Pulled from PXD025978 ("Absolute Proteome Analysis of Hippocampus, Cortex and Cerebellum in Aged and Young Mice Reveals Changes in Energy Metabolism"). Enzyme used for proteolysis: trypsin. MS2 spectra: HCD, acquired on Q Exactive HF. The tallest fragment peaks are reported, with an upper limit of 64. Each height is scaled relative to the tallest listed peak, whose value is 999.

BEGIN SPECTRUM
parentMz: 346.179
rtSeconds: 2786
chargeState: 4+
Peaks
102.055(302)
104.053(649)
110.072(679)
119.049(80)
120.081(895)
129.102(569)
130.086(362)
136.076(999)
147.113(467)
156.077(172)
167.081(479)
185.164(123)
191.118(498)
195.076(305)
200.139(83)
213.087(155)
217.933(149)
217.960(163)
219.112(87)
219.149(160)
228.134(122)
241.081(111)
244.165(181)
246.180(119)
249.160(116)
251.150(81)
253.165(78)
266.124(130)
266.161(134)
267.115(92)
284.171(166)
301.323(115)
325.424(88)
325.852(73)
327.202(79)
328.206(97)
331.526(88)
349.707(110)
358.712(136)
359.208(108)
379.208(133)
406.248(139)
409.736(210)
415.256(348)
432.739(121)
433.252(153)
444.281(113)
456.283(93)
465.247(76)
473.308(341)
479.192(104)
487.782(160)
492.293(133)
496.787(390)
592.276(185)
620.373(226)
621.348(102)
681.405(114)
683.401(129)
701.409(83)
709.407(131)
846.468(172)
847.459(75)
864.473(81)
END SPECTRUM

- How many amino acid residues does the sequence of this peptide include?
  10 residues long.

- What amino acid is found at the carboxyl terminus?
  Lysine (K).

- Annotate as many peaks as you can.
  {"147.113": "y1", "284.171": "y2", "358.712": "y5++", "415.256": "y6++", "496.787": "y7++", "331.526": "y7+++", "129.102": "y1-H2O", "130.086": "y1-NH3", "266.161": "y2-H2O", "241.081": "b2-H2O", "102.055": "a1", "433.252": "internal YIR", "104.053": "imm(M)", "110.072": "imm(H)", "136.076": "imm(Y)"}

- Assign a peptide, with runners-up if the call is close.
  EEMYIRYIHK
Chance of being right: 0.99

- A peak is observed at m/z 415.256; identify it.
  Assignment for m/z 415.256: y6++, i.e. the last 6 residues (IRYIHK), charge 2+.

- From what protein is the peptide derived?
  Dedicator of cytokinesis protein 3 (Dock3, Q8CIQ7), residues 1231 to 1240 (other genes whose proteins hold it: 1).